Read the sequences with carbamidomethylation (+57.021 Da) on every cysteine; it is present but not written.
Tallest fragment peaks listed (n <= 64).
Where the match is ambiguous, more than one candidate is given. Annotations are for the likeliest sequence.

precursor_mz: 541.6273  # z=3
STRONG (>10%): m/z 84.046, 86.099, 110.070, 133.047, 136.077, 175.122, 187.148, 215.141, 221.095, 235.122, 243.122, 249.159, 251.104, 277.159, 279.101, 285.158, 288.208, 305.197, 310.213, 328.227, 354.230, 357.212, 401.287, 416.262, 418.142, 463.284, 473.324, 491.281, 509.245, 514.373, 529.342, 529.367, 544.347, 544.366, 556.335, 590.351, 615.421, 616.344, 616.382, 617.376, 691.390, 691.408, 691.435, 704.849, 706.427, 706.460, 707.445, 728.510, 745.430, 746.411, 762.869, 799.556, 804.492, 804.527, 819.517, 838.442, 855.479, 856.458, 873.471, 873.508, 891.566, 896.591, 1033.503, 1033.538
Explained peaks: 288.208: y2 | 416.262: y3 | 529.342: y4 | 616.382: y5 | 745.430: y6 | 873.471: y7 | 1033.503: y8 | 215.141: b2 | 328.227: b3 | 491.281: b4 | 590.351: b5 | 855.479: y7-H2O | 856.458: y7-NH3 | 310.213: b3-H2O | 187.148: a2 | 418.142: int(CQE) | 84.046: imm E-H2O | 86.099: imm L/I | 136.077: imm Y
Putative peptide: LTIYVCQESLQLR, probability 99%
PTMs: only the fixed ones | Molecular formula: C71H119N19O22S | Monoisotopic mass: 1621.8498 Da | Error: +6.3 ppm | Matched intensity: 38% | Protein match: Alpha-globin transcription factor CP2 (TFCP2, Q12800) | Residues: 390-402 | Precursor neutral mass: 1621.860 Da

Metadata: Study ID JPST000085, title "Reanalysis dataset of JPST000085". The specimen is from Homo sapiens. Sample details: strain: 585A1 induced pluripotent stem cell line; material: cells. Digest: trypsin. Acquisition was done on TripleTOF 5600.